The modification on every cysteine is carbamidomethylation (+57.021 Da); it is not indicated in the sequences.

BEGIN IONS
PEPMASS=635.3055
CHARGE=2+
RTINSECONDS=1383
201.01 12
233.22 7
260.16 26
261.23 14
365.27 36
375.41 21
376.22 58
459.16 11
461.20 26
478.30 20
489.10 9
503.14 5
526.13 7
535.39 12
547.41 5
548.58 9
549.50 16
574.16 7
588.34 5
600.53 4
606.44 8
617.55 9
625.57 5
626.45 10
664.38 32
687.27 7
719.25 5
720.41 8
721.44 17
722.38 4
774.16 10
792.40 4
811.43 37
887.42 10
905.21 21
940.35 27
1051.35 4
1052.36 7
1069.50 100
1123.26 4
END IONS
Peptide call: TVEEFDAIM(ox)AK, 0.99
Modifications: oxidation on M9
Elemental formula: C55H88N12O20S
Bonds covered: 7 of 10
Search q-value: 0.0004
Order taken from the database: T1-V2, M9-K11
Peak identities: 365.27: y3, 478.30: y4, 549.50: y5, 664.38: y6, 811.43: y7, 940.35: y8, 1069.50: y9, 535.39: y9²⁺, 201.01: b2, 459.16: b4, 606.44: b5, 721.44: b6, 792.40: b7, 905.21: b8, 461.20: y4-NH3, 1051.35: y9-H2O, 588.34: b5-H2O, 774.16: b7-H2O, 887.42: b8-H2O, 626.45: precursor-H2O²⁺, 722.38: b6 13C

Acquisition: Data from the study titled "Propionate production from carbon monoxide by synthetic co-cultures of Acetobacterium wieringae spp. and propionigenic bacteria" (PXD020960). Species listed for the study: Acetobacterium wieringae and Anaerotignum neopropionicum DSM 3847. Protein cleavage by trypsin. The measurements used LTQ Orbitrap as the mass spectrometer and CID for fragmentation. Fragments were measured at unit resolution, so match them within 0.5 m/z.